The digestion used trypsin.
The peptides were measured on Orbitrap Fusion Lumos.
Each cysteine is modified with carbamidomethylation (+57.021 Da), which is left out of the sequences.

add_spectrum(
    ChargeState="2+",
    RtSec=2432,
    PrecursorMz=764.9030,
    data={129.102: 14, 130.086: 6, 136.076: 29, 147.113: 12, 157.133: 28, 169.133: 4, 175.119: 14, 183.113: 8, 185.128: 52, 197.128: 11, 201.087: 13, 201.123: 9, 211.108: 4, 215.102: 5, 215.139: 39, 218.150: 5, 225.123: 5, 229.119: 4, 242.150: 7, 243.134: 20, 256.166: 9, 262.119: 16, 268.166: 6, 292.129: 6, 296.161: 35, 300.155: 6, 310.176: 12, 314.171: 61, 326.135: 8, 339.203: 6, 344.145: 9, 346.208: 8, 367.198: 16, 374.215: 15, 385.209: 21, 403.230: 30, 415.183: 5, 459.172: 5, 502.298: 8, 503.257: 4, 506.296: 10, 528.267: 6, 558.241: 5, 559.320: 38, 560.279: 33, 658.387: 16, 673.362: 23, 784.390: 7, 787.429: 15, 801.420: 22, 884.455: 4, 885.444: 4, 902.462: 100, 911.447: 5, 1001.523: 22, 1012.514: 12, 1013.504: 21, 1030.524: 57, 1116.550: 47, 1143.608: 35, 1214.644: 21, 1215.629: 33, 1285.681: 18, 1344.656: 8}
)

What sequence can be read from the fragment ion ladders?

Precursor neutral mass is 1527.791 Da (m/z 764.9030, charge state 2+).

From the C-terminus, the y series, with water plus one proton (19.018) as its origin:
y1 147.113: +128.095 = K
y2 218.150: +71.037 = A
y? 346.208: +128.058 = a gap that fits Q, or A + G (order open)
y? 403.230: +57.022 = G
y? 502.298: +99.068 = V
y? 559.320: +57.022 = G
y? 658.387: +99.067 = V
y? 787.429: +129.042 = E
y? 902.462: +115.033 = D
y? 1001.523: +99.061 = V
y? 1116.550: +115.027 = D
y? 1215.629: +99.079 = V
y? 1344.656: +129.027 = E
MH+ exceeds the last y ion by 184.14, corresponding to an unresolved gap

The b ladder begins at 1.007 (a proton) and is read from the N-terminus:
b2 185.128: +184.121 = a gap that fits A + L/I (order open)
b3 314.171: +129.043 = E
b5 528.267: +214.096 = a gap that fits D + V (order open)

From these steps alone: [184.121]EVDVDEVGVG[128.058]AK.

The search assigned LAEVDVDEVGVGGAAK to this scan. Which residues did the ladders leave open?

- LA: calculated 184.121, observed 184.121
- GA: calculated 128.059, observed 128.058
Whole peptide: calculated 1527.778 Da, measured 1527.791.

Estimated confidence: fairly confident
Interpreted peaks: {"129.102": "y1-18", "130.086": "y1-17", "147.113": "y1", "157.133": "a2", "185.128": "b2", "201.087": "internal AE", "201.123": "y2-17", "211.108": "internal EV-18", "215.102": "internal VD", "218.150": "y2", "229.119": "internal EV", "256.166": "internal VGV", "296.161": "b3-18", "300.155": "internal AEV", "314.171": "b3", "326.135": "internal EVD-18", "344.145": "internal EVD", "346.208": "y4", "385.209": "y9-18(2+)", "403.230": "y5", "415.183": "internal AEVD", "459.172": "internal DVDE", "502.298": "y6", "528.267": "b5", "559.320": "y7", "658.387": "y8", "787.429": "y9", "884.455": "y10-18", "902.462": "y10", "1001.523": "y11", "1116.550": "y12", "1215.629": "y13", "1344.656": "y14"}